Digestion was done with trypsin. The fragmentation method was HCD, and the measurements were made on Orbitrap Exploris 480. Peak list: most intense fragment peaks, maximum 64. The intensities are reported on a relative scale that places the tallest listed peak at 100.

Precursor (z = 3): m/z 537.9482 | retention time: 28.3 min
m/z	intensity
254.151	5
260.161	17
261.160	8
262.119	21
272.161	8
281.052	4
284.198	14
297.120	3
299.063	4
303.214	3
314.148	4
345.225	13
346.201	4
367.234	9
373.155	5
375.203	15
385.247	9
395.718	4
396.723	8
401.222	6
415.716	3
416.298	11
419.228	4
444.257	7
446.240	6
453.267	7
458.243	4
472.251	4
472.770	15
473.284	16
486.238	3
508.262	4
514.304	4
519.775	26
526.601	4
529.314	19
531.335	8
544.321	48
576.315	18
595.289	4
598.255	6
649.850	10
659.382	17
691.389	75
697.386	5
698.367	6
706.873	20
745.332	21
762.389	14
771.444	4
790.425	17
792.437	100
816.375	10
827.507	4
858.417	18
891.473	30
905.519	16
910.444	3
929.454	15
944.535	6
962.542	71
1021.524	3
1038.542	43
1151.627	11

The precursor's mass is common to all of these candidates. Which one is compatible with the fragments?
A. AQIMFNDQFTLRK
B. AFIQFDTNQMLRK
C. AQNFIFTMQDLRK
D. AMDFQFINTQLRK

C

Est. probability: 99%
Identified fragments:
mz,ion
303.214,y_2
416.298,y_3
659.382,y_5
790.425,y_6
395.718,y_6^2+
891.473,y_7
446.240,y_7^2+
1038.542,y_8
519.775,y_8^2+
1151.627,y_9
576.315,y_9^2+
649.850,y_10^2+
706.873,y_11^2+
314.148,b_3
514.304,y_4-NH3
1021.524,y_8-NH3
762.389,y_12-NH3^2+
297.120,b_3-NH3
375.203,internal NFI
Another precursor seems to contribute: IGLTFAQGLR [z=2] - b_3 284.198, y_3 345.225, b_4 385.247, y_4 473.284, y_5 544.321, y_6 691.389, y_7 792.437, y_8 905.519, y_9 962.542